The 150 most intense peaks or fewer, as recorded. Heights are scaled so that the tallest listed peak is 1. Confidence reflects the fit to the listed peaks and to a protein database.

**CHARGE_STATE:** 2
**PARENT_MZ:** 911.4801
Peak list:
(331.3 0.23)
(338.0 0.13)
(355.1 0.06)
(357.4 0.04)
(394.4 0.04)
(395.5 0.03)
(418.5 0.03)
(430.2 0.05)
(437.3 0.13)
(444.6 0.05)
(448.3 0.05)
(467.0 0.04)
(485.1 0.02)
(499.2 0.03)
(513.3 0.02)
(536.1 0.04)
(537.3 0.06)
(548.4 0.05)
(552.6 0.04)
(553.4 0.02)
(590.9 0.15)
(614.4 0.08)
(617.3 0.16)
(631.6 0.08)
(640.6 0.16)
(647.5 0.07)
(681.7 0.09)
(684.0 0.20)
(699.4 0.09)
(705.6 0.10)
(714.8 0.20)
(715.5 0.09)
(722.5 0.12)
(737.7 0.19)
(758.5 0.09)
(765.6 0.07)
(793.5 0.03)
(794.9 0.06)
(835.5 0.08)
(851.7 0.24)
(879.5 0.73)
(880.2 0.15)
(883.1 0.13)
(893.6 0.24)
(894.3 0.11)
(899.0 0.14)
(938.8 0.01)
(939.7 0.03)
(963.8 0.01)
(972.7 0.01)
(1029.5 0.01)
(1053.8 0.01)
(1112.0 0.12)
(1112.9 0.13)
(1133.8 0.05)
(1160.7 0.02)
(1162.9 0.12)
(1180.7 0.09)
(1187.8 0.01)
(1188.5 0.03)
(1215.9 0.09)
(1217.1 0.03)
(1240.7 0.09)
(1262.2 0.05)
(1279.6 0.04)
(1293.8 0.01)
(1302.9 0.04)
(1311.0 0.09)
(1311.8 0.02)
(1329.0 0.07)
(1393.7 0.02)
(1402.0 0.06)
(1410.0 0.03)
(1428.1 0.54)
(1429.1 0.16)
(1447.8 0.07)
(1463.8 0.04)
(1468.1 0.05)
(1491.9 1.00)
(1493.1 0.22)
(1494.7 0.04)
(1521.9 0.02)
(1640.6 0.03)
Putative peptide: (+26)-RGDKYM(ox)ATSQVLVPSK (low)
Fragment matches: 331.3 (y3); 430.2 (y4); 355.1 (b3); 793.5 (b6); 1180.7 (b10); 590.9 (b10(2+)); 1279.6 (b11); 640.6 (b11(2+)); 1491.9 (b13); 338.0 (b3-17); 1463.8 (a13)

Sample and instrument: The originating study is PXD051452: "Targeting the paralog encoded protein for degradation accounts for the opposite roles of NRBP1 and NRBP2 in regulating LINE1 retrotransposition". Species sampled: Homo sapiens. Conditions of this sample: strain: MCF-7; material: cells; extract: immunoprecipitate, in-gel trypsin digest. The protease here was trypsin. Low-resolution MS/MS; allow 0.5 m/z on fragment masses.